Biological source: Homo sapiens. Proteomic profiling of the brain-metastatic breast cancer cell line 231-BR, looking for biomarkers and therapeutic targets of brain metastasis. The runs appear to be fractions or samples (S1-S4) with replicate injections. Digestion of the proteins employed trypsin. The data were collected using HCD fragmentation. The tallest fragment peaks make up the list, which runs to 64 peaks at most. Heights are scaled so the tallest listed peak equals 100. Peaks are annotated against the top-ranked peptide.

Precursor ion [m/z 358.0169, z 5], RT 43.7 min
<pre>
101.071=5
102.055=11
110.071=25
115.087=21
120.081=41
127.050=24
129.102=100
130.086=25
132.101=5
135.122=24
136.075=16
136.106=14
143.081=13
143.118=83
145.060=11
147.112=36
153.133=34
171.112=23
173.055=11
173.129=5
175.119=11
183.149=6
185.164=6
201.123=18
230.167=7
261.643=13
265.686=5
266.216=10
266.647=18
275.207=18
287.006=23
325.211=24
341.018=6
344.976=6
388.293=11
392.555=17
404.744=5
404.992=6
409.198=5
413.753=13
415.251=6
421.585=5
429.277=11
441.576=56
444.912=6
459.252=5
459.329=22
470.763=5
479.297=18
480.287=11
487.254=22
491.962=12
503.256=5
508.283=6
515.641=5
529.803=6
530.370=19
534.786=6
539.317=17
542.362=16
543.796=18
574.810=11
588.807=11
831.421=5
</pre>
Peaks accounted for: {"147.112": "y1", "275.207": "y2", "388.293": "y3", "459.329": "y4", "230.167": "y4++", "530.370": "y5", "265.686": "y5++", "491.962": "y14+++", "515.641": "y15+++", "539.317": "y16+++", "171.112": "b2", "129.102": "y1-H2O", "130.086": "y1-NH3", "143.118": "a2", "102.055": "imm(E)"}
Shortlist: {"AVAASKERSGVSLAALKK": 0.99}
Molecular formula: C77H140N24O24; Theoretical neutral mass: 1785.0472 Da; Mass error: +0.5 ppm; Explained intensity: 37%; Backbone bonds with an ion: 8 of 17; Precursor neutral mass: 1785.048 Da